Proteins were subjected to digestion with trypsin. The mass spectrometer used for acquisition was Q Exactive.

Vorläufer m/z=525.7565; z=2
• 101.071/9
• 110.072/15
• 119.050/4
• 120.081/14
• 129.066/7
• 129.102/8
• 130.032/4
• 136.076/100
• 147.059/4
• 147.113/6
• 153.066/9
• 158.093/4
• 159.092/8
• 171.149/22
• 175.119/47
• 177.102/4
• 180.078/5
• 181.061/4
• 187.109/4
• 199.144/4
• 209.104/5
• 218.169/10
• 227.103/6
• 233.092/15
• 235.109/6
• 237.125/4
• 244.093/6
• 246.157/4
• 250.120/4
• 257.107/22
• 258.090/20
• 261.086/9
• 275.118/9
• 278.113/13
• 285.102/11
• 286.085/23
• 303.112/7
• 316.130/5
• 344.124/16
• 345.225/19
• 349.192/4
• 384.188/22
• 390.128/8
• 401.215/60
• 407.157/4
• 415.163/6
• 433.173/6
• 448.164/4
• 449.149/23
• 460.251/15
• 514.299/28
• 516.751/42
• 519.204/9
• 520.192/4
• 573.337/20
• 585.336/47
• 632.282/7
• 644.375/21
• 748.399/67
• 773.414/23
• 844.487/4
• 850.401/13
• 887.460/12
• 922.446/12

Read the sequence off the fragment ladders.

Precursor: m/z 525.7565; charge: 2+; neutral mass: 1049.498 Da.

y fragments, read from the C-terminus, starting with one water and one proton (19.018):
y1 175.119: +156.101 = R
y3 401.215: +226.096 = perhaps E + P (order unknown)
y4 514.299: +113.084 = L/I
y5 585.336: +71.037 = A
y6 748.399: +163.063 = Y
y7 922.446: +174.047 = C(+71.04)
Whole peptide (MH+) minus the last y ion: 128.06 = Q

Partial sequence: QC[+71.0371]YAL[226.096 Da]R. L = Leu or Ile.

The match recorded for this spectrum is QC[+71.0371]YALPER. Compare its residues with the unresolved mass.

PE weighs 226.095, for the gap of 226.096.
Whole peptide: calculated 1049.496 Da, measured 1049.498.

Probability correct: 99%
What each peak is: 101.071 is a1, 136.076 is imm(Y), 158.093 is y1-17, 175.119 is y1, 227.103 is internal-PE, 235.109 is internal-YA, 275.118 is a2, 285.102 is b2-18, 286.085 is b2-17, 303.112 is b2, 384.188 is y3-17, 401.215 is y3, 448.164 is b3-18, 449.149 is b3-17, 514.299 is y4, 516.751 is prec-18^2+, 519.204 is b4-18, 520.192 is b4-17, 585.336 is y5, 632.282 is b5-18, 748.399 is y6, 922.446 is y7